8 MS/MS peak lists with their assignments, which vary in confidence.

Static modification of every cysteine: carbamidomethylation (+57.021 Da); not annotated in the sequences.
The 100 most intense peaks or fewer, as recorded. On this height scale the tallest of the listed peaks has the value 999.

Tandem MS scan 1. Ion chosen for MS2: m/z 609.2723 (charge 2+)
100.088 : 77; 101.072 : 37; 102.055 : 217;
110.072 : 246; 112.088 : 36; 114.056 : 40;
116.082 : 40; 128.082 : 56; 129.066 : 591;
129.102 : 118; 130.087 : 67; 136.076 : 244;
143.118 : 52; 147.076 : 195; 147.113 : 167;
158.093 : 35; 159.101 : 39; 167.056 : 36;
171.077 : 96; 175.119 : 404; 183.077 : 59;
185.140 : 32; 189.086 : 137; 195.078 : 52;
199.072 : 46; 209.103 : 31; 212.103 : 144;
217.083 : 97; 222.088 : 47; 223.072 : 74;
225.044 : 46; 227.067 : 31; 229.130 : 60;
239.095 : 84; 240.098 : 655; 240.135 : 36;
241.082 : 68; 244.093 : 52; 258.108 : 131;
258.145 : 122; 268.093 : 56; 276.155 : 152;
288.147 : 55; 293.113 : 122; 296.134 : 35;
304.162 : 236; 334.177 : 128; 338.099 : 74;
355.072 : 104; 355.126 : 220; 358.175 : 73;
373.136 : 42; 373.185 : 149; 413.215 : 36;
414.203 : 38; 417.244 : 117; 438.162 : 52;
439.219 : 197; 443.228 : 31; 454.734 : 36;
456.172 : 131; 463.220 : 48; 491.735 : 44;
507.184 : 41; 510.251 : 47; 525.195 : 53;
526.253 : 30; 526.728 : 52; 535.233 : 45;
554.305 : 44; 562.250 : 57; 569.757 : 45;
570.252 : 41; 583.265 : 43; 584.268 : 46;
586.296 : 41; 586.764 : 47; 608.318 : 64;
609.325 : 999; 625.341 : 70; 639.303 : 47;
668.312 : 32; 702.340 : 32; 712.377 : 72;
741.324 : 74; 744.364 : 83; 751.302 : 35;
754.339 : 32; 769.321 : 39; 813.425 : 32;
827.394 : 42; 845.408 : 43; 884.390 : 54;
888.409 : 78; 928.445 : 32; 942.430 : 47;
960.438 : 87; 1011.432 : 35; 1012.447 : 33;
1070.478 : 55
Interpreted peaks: 240.10: b2-H2O | 175.12: y1 | 110.07: H immonium | 304.16: y2 | 355.13: b3-H2O | 102.06: a1 | 258.11: b2 | 456.17: b4-H2O | 417.24: y3 | 960.44: y8 | 744.36: y6 | 241.08: b2-NH3 | 1070.48: y9-H2O | 942.43: y8-H2O | 845.41: y7 | 827.39: y7-H2O | 373.14: b3 | 414.20: y7-H2O++ | 101.07: Q immonium | 112.09: R-NH3 immonium | 158.09: y1-NH3
Putative IDs: {"EQDTSSH(+15.99)LER": 0.45, "something unlisted": 0.55}

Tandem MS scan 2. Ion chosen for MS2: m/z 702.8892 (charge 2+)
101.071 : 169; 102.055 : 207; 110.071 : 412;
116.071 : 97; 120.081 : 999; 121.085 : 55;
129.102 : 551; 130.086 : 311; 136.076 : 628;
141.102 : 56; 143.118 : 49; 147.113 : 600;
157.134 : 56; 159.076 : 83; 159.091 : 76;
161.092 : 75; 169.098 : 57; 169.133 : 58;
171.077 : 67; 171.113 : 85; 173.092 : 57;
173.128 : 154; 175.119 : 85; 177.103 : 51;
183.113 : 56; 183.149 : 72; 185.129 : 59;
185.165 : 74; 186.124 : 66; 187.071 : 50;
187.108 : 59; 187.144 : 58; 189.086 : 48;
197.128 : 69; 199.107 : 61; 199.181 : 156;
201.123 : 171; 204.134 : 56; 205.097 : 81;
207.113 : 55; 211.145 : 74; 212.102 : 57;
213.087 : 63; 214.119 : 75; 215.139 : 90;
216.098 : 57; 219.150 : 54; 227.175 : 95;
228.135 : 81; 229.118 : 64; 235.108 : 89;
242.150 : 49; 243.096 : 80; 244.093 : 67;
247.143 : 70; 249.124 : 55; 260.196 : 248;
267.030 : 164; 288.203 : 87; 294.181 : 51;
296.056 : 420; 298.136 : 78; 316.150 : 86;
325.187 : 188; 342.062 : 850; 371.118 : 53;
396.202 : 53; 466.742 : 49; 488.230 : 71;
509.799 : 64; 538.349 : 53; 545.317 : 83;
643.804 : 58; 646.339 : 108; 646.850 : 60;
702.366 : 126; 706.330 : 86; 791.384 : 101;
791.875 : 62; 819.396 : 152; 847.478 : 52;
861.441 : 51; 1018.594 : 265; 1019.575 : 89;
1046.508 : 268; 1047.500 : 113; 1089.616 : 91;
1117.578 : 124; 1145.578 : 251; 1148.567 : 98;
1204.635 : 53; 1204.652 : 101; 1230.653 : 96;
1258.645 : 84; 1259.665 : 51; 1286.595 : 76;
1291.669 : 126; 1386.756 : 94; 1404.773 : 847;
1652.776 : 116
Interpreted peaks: 1404.77: precursor | 147.11: y1 | 129.10: y1-H2O | 130.09: y1-NH3 | 1046.51: b10 | 1018.59: y9 | 1145.58: b11 | 260.20: y2 | 201.12: b2 | 101.07: Q immonium | 173.13: a2 | 1291.67: y12 | 1117.58: a11 | 646.34: y12++ | 1204.65: y11 | 1089.62: y10 | 316.15: b3 | 545.32: y10++ | 298.14: b3-H2O | 509.80: y9++ | 183.11: b2-H2O
Putative IDs: {"ISDAPAQIVEVLK plus a sodium ion in place of a proton (+21.982 Da), site not determined": 0.90}

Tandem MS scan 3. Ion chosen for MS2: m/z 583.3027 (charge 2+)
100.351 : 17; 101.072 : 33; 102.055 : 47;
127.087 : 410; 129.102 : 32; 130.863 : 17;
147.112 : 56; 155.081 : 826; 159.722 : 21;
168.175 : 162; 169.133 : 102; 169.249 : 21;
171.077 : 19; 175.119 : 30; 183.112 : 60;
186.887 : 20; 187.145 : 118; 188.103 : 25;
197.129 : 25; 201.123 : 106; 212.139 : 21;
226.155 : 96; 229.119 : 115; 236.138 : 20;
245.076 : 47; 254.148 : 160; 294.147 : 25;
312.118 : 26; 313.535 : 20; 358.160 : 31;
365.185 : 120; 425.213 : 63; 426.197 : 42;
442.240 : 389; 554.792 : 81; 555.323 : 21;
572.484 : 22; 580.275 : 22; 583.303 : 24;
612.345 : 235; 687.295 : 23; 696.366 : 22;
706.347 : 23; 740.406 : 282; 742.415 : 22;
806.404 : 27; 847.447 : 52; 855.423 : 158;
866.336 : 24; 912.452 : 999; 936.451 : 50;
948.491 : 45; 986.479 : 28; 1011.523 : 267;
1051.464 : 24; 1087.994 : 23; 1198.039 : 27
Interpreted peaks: 912.45: y9 | 155.08: b2 | 127.09: a2 | 442.24: y4 | 740.41: y7 | 1011.52: y10 | 612.35: y6 | 254.15: b3 | 855.42: y8 | 169.13: PV-CO internal | 226.16: a3 | 554.79: y11++ | 425.21: y4-NH3 | 426.20: b5 | 101.07: Q immonium | 175.12: y1 | 197.13: PV internal | 583.30: precursor++ | 706.35: b8-H2O | 555.32: y5 | 236.14: b3-H2O | 171.08: P(+15.99)G internal
Putative IDs: {"GPVGDQGLP(+15.99)GPR": 0.70, "something unlisted": 0.30}

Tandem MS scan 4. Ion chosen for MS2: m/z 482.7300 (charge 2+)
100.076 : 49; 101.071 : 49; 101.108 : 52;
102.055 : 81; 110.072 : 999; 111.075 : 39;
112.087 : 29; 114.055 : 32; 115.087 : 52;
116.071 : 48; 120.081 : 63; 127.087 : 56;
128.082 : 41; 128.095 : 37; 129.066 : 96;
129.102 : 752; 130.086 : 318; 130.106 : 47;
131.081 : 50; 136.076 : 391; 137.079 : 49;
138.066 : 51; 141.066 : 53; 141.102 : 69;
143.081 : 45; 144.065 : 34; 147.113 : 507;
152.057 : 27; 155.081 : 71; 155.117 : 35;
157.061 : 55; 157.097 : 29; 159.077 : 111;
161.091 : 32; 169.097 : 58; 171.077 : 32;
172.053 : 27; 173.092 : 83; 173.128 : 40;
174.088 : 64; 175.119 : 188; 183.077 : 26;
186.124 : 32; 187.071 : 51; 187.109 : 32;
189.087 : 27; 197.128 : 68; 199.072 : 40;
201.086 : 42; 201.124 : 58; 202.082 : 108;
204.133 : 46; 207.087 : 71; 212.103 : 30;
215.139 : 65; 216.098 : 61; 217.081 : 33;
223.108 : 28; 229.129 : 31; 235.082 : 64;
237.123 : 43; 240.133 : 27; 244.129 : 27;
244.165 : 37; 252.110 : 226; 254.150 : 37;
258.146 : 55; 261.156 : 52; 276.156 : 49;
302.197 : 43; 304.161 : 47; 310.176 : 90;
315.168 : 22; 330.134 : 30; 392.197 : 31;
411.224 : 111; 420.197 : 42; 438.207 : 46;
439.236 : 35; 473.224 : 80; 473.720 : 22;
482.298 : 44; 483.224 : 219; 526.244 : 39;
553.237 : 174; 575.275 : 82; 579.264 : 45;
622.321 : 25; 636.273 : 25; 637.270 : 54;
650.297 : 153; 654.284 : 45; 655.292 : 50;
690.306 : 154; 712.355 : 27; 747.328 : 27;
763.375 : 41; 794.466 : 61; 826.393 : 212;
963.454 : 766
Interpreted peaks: 110.07: H immonium | 963.45: precursor | 129.10: y1-H2O | 147.11: y1 | 136.08: Y immonium | 130.09: y1-NH3 | 252.11: b2 | 826.39: y7 | 553.24: b5 | 411.22: y3 | 310.18: y2 | 473.22: precursor-H2O++ | 235.08: b2-NH3 | 101.11: K immonium | 655.29: b6 iso1 | 137.08: Y immonium iso1 | 304.16: y5-H2O++ | 130.11: y1-H2O iso1 | 438.21: b4 | 654.28: b6 | 420.20: b4-H2O | 111.08: H immonium iso1 | 712.36: y6 | 636.27: b6-H2O | 473.72: precursor-NH3++
Putative IDs: {"HNSVDTYK selected as M+1": 0.99}
Order not shown by the fragments: S3-V4

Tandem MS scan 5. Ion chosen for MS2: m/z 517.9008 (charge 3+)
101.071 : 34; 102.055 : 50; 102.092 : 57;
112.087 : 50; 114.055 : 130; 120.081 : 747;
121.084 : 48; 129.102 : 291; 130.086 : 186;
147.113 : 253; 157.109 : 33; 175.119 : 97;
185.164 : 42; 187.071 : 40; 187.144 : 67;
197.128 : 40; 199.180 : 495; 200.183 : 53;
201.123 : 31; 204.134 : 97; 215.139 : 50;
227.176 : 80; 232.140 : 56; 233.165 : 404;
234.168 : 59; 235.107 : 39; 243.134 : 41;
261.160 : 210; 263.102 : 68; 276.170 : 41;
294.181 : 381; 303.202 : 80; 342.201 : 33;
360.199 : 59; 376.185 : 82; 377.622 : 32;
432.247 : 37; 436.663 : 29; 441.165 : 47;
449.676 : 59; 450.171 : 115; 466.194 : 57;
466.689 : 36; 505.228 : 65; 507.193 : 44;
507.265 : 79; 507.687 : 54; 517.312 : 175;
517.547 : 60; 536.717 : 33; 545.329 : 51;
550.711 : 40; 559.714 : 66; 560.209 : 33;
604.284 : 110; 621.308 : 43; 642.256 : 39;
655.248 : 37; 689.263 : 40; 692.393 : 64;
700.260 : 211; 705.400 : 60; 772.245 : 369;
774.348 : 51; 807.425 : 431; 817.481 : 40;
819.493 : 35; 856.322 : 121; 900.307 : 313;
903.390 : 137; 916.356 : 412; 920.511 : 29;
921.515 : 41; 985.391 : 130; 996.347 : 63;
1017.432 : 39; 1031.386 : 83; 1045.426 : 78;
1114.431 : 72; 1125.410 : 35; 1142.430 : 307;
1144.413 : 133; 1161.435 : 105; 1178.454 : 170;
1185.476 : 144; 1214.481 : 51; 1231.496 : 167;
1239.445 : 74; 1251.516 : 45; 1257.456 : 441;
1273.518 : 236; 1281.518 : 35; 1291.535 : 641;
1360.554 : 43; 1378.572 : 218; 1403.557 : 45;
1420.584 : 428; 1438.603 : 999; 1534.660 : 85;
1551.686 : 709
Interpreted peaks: 1438.60: y11 | 120.08: F immonium | 1551.69: precursor | 1291.54: y10 | 1420.58: y11-H2O | 916.36: y7 | 233.17: a2 | 1273.52: y10-H2O | 261.16: b2 | 1178.45: y9 | 450.17: y7-NH3++ | 604.28: y5-NH3 | 1161.44: y9-NH3 | 175.12: y1 | 1031.39: y8 | 376.19: LFD internal | 507.27: y4 | 1045.43: b8 | 234.17: a2 iso1 | 360.20: y3 | 449.68: y7-H2O++ | 232.14: y2 | 507.69: y8-NH3++ | 112.09: R-NH3 immonium | 121.08: F immonium iso1 | 507.19: y8-H2O++ | 621.31: y5 | 1360.55: b11-NH3 | 1017.43: a8 | 101.07: Q immonium | 157.11: y1-H2O
Putative IDs: {"IFLFDQENFQGR with a calcium ion in place of two protons (+37.947 Da); the site is not settled": 0.90}

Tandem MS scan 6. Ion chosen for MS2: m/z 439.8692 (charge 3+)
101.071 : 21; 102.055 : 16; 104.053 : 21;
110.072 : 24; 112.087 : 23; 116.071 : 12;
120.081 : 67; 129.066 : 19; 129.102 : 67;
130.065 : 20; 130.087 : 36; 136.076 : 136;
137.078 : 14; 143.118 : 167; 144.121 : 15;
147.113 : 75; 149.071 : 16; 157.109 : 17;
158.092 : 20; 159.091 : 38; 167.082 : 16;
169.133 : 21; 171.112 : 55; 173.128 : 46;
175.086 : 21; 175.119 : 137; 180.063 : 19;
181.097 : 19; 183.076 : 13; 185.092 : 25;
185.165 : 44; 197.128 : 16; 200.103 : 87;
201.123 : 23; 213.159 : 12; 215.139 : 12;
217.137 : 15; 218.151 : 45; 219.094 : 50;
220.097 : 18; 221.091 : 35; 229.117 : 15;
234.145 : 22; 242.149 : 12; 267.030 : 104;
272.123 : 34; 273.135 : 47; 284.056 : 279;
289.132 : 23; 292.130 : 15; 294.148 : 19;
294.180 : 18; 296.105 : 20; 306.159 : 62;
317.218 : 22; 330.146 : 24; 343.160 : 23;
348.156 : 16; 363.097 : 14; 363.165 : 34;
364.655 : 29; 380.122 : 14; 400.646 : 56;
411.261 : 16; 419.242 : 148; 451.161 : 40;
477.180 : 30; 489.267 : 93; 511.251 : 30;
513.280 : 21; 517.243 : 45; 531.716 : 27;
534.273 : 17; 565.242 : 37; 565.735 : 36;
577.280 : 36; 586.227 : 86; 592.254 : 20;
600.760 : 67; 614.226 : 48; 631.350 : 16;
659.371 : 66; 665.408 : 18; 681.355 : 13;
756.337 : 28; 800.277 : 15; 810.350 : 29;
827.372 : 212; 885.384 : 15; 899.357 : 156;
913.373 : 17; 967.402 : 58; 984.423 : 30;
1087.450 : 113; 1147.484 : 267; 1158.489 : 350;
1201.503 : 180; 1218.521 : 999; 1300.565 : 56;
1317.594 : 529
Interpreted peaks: no ion series assigned
Putative IDs: no confident match

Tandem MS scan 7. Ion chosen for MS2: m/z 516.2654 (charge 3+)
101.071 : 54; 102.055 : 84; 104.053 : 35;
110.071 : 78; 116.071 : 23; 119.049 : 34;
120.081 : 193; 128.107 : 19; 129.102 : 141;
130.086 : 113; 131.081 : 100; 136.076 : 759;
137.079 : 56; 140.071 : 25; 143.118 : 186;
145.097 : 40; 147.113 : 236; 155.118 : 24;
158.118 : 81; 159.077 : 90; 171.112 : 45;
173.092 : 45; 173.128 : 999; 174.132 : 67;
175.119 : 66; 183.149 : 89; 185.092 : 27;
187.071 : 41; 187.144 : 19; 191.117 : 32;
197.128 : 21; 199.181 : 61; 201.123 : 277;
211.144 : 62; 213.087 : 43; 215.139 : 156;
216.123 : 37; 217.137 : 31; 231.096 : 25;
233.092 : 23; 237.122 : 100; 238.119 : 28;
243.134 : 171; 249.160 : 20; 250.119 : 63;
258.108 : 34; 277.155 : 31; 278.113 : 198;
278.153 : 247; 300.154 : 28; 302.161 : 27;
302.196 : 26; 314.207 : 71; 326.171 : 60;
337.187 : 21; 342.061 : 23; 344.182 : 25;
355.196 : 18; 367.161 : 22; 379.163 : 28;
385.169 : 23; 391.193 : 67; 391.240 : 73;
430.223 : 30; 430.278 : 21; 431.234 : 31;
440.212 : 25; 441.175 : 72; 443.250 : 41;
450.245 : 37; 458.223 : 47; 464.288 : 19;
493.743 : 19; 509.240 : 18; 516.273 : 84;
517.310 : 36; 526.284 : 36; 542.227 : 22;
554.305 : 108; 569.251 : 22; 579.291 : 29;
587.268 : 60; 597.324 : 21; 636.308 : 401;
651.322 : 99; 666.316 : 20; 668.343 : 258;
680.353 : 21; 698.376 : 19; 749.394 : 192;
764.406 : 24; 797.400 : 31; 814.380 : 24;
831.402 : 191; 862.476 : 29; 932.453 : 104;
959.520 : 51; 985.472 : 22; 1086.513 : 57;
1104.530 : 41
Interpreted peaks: 636.31: y5 | 120.08: F immonium | 749.39: y6 | 131.08: a2 | 159.08: b2 | 102.06: E immonium | 175.12: y1 | 587.27: b6 | 101.07: Q immonium | 959.52: y8 | 458.22: b5 | 450.25: y3 | 797.40: b8 | 862.48: y7 | 579.29: y4 | 440.21: b5-H2O | 569.25: b6-H2O
Putative IDs: {"SAEGLEPLLGEQFR selected as M+1": 0.90}
Order not shown by the fragments: S1-A2, E3-L5, Q12-F13
Probably co-isolated: SLIETATYNYIMK, 3+, precursor 516.27. Ions: 147.11: y1 | 201.12: b2 | 278.15: y2 | 314.21: b3 | 443.25: b4 | 668.34: y5 | 831.40: y6 | 932.45: y7

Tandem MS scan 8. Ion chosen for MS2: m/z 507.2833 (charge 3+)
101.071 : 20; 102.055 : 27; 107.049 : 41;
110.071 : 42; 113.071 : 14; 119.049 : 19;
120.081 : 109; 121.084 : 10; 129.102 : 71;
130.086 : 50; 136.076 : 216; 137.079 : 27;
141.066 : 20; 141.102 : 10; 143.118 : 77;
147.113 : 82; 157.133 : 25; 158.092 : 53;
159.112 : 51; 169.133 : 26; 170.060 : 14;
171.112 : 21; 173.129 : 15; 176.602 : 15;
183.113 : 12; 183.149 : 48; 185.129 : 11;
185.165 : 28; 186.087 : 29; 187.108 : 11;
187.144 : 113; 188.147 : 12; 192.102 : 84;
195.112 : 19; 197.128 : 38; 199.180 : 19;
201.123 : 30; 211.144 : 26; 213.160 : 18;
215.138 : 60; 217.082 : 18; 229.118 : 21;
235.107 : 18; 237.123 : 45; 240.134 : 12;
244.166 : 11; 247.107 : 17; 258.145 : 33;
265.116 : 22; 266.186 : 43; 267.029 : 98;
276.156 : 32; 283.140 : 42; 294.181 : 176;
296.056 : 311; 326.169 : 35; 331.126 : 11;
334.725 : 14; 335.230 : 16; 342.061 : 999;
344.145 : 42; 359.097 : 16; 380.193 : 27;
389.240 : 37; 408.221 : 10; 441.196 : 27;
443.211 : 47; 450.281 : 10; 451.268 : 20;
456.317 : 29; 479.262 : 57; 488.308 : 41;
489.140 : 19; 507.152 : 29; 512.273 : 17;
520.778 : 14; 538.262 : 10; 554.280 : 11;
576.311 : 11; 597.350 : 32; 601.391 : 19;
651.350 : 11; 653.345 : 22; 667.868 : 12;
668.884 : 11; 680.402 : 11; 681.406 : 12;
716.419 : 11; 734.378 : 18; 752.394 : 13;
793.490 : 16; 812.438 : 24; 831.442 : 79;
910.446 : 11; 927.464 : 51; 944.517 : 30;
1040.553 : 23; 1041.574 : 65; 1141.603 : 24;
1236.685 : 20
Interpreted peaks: 147.11: y1 | 831.44: y7 | 129.10: y1-H2O | 1041.57: y9 | 479.26: b5 | 158.09: a2 | 130.09: y1-NH3 | 283.14: b3 | 488.31: y4 | 389.24: y3 | 258.15: y2-H2O | 276.16: y2 | 186.09: b2 | 380.19: b4 | 102.06: E immonium | 451.27: a5 | 601.39: y5 | 576.31: b6 | 716.42: y6
Putative IDs: {"NAPPVPLDDIVIEK": 0.99}
Order not shown by the fragments: N1-A2

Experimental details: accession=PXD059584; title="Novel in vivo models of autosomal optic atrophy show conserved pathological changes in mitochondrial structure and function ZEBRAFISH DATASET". The material is from Danio rerio. The digesting enzyme was trypsin. Data were collected on Q Exactive. The software merged each recognised isotope cluster into one peak at charge 1.